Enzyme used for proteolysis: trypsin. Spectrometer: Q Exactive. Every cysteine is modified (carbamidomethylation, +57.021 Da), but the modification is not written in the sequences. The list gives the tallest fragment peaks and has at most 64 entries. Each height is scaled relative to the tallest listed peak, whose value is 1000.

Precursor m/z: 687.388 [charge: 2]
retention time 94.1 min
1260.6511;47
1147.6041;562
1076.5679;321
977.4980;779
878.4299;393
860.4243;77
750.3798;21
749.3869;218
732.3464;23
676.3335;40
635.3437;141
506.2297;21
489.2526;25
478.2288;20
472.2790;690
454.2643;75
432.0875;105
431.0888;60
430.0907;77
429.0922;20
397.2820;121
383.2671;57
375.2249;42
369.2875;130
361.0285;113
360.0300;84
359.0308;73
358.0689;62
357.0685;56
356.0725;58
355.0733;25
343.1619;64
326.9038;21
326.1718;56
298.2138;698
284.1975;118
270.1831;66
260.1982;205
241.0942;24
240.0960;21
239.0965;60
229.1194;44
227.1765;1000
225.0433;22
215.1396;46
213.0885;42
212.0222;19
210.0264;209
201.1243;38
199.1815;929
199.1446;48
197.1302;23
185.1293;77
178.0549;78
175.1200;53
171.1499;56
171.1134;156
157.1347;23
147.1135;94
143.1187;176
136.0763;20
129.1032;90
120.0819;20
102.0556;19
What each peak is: 147.1135 (y_1), 260.1982 (y_2), 375.2249 (y_3), 472.2790 (y_4), 635.3437 (y_5), 749.3869 (y_6), 878.4299 (y_7), 977.4980 (y_8), 489.2526 (y_8²⁺), 1076.5679 (y_9), 1147.6041 (y_10), 227.1765 (b_2), 298.2138 (b_3), 397.2820 (b_4), 129.1032 (y_1-H2O), 454.2643 (y_4-H2O), 860.4243 (y_7-H2O), 199.1815 (a_2), 369.2875 (a_4), 143.1187 (int(AV-CO)), 157.1347 (int(LA-CO)), 171.1134 (int(AV)), 171.1499 (int(VV-CO)), 185.1293 (int(LA)), 199.1446 (int(VV)), 201.1243 (int(VE-CO)), 213.0885 (int(PD)), 229.1194 (int(VE)), 270.1831 (int(AVV)), 284.1975 (int(LAV)), 326.1718 (int(PDL)), 343.1619 (int(VEN)), 383.2671 (int(LAVV)), 506.2297 (int(VENY)), 102.0556 (imm. E), 136.0763 (imm. Y)
Peptide call: LLAVVENYPDLK (confidence 99%)
Modified residues: none; Chemical formula: C64H104N14O19; Intensity explained: 84%; Bond coverage: 10 of 11; Observed mass: 1372.761 Da